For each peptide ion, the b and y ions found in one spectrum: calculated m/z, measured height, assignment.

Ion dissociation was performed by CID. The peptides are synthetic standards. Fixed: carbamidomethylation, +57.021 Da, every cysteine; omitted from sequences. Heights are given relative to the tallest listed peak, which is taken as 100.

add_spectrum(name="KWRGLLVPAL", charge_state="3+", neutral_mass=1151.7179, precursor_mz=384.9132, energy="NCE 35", data={853.541: (1, "b7"), 754.472: (1, "b6"), 682.450: (1, "y7"), 641.388: (1, "b5"), 528.304: (1, "b4"), 511.319: (100, "b9^2"), 475.800: (2, "b8^2"), 471.283: (1, "b3"), 427.274: (7, "b7^2"), 419.779: (1, "y8^2"), 399.260: (1, "y4"), 377.740: (1, "b6^2"), 321.198: (1, "b5^2"), 315.182: (1, "b2"), 300.192: (2, "y3"), 236.145: (1, "b3^2"), 203.139: (1, "y2"), 158.094: (1, "b2^2"), 132.102: (5, "y1")})

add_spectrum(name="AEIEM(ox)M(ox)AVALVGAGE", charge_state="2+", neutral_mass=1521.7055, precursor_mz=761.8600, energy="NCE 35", data={1375.660: (2, "b14"), 1318.638: (4, "b13"), 1247.601: (8, "b12"), 1209.549: (5, "y12"), 1190.580: (100, "b11"), 1091.511: (53, "b10"), 1080.506: (5, "y11"), 978.427: (47, "b9"), 933.471: (7, "y10"), 907.390: (65, "b8"), 808.322: (10, "b7"), 786.436: (4, "y9"), 737.284: (4, "b6"), 715.398: (14, "y8"), 616.330: (62, "y7"), 590.249: (8, "b5"), 545.293: (33, "y6"), 443.214: (2, "b4"), 432.209: (35, "y5"), 333.140: (34, "y4"), 314.171: (5, "b3"), 276.119: (3, "y3")})

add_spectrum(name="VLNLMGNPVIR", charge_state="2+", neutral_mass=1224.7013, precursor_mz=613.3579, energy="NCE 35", data={1126.640: (1, "y10"), 1051.597: (12, "b10"), 1013.556: (19, "y9"), 938.513: (3, "b9"), 899.513: (11, "y8"), 839.444: (1, "b8"), 786.429: (67, "y7"), 742.392: (9, "b7"), 655.389: (100, "y6"), 628.349: (3, "b6"), 598.367: (15, "y5"), 571.327: (44, "b5"), 507.282: (18, "y9^2"), 484.324: (29, "y4"), 450.260: (1, "y8^2"), 440.287: (20, "b4"), 387.271: (1, "y3"), 328.198: (2, "y6^2"), 327.203: (18, "b3"), 299.687: (1, "y5^2"), 288.203: (4, "y2"), 213.160: (3, "b2"), 175.119: (1, "y1")})

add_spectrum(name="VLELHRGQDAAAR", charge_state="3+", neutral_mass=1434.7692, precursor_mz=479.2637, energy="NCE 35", data={933.526: (1, "b8"), 844.438: (1, "y8"), 805.468: (1, "b7"), 748.446: (1, "b6"), 688.337: (2, "y7"), 668.858: (12, "y12^2"), 631.336: (2, "b12^2"), 631.316: (2, "y6"), 612.316: (100, "y11^2"), 595.817: (1, "b11^2"), 592.345: (2, "b5"), 560.299: (1, "b10^2"), 547.794: (20, "y10^2"), 524.780: (2, "b9^2"), 503.257: (3, "y5"), 491.252: (21, "y9^2"), 467.267: (3, "b8^2"), 455.286: (2, "b4"), 422.723: (10, "y8^2"), 388.230: (7, "y4"), 374.727: (2, "b6^2"), 344.672: (1, "y7^2"), 342.202: (5, "b3"), 317.193: (1, "y3"), 252.132: (1, "y5^2"), 246.156: (1, "y2"), 213.160: (9, "b2"), 175.119: (1, "y1"), 159.100: (1, "y3^2")})

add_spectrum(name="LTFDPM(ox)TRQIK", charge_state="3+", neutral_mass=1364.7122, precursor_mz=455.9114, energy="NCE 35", data={889.492: (1, "y7"), 822.370: (1, "b7"), 626.821: (18, "y10^2"), 610.311: (1, "b10^2"), 576.298: (100, "y9^2"), 544.357: (1, "y4"), 502.763: (5, "y8^2"), 477.234: (3, "b4"), 445.250: (20, "y7^2"), 388.255: (1, "y3"), 362.207: (1, "b3"), 323.206: (1, "y5^2"), 260.197: (1, "y2"), 215.139: (11, "b2"), 147.113: (1, "y1")})

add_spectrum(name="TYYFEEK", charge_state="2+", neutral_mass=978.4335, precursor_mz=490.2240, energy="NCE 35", data={878.393: (2, "y6"), 833.335: (1, "b6"), 715.330: (100, "y5"), 704.293: (2, "b5"), 575.250: (1, "b4"), 552.266: (8, "y4"), 439.700: (1, "y6^2"), 428.182: (4, "b3"), 405.198: (1, "y3"), 358.169: (1, "y5^2"), 276.155: (2, "y2"), 265.118: (24, "b2"), 147.113: (1, "y1")})

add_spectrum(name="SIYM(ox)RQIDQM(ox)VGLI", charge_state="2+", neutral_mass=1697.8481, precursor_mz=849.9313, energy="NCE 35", data={1498.739: (1, "y12"), 1454.677: (1, "b12"), 1397.655: (6, "b11"), 1335.676: (1, "y11"), 1298.587: (9, "b10"), 1188.641: (2, "y10"), 1151.551: (11, "b9"), 1032.539: (2, "y9"), 1023.493: (11, "b8"), 908.466: (20, "b7"), 904.481: (2, "y8"), 806.415: (8, "y13^2"), 795.382: (4, "b6"), 791.397: (14, "y7"), 784.384: (100, "b13^2"), 749.873: (6, "y12^2"), 727.842: (38, "b12^2"), 699.331: (38, "b11^2"), 676.370: (17, "y6"), 668.342: (3, "y11^2"), 667.323: (8, "b5"), 649.797: (13, "b10^2"), 576.279: (2, "b9^2"), 548.311: (8, "y5"), 512.250: (1, "b8^2"), 511.222: (1, "b4"), 401.276: (3, "y4"), 364.187: (1, "b3"), 302.207: (2, "y3"), 245.186: (1, "y2")})

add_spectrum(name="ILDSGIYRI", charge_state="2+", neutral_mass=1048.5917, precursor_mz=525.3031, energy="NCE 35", data={936.515: (19, "y8"), 918.504: (12, "b8"), 823.431: (100, "y7"), 762.403: (7, "b7"), 708.404: (54, "y6"), 621.372: (48, "y5"), 599.340: (25, "b6"), 564.350: (24, "y4"), 486.256: (14, "b5"), 468.761: (11, "y8^2"), 459.756: (65, "b8^2"), 451.266: (80, "y3"), 429.234: (16, "b4"), 412.219: (2, "y7^2"), 342.202: (28, "b3"), 311.190: (1, "y5^2"), 288.203: (13, "y2"), 282.679: (1, "y4^2"), 227.175: (63, "b2")})